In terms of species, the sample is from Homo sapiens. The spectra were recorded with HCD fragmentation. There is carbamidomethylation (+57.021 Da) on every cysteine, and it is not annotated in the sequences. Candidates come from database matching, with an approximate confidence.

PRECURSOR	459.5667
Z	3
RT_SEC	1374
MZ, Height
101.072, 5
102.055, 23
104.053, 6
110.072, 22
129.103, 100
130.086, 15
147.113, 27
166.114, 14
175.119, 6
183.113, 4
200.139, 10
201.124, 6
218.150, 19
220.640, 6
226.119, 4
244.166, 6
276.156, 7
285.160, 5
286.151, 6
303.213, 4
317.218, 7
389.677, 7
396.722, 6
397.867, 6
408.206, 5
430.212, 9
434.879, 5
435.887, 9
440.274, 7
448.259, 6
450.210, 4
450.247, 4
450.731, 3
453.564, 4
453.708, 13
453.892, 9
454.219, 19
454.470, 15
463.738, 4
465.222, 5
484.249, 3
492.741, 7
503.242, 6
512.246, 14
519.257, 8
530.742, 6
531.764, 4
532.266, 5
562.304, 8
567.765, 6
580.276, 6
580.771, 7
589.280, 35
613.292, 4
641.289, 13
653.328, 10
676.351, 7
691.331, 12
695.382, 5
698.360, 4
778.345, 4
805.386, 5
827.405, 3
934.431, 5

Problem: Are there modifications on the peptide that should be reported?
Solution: No reportable modification.

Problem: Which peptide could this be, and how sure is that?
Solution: AKDKENENMVAK (confidence 99%)

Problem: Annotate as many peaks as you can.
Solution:
102.055,E immonium
104.053,M immonium
129.103,y1-H2O
130.086,y1-NH3
147.113,y1
183.113,b2-NH3
200.139,b2
201.124,y2-NH3
218.150,y2
317.218,y3
435.887,y11³⁺
448.259,y4
453.564,precursor-H2O³⁺
453.892,precursor-NH3³⁺
465.222,b8²⁺
530.742,b9²⁺
531.764,y9²⁺
532.266,y9²⁺ 13C
562.304,y5
580.276,b10²⁺
580.771,y10-NH3²⁺
589.280,y10²⁺
653.328,y11²⁺
805.386,y7
934.431,y8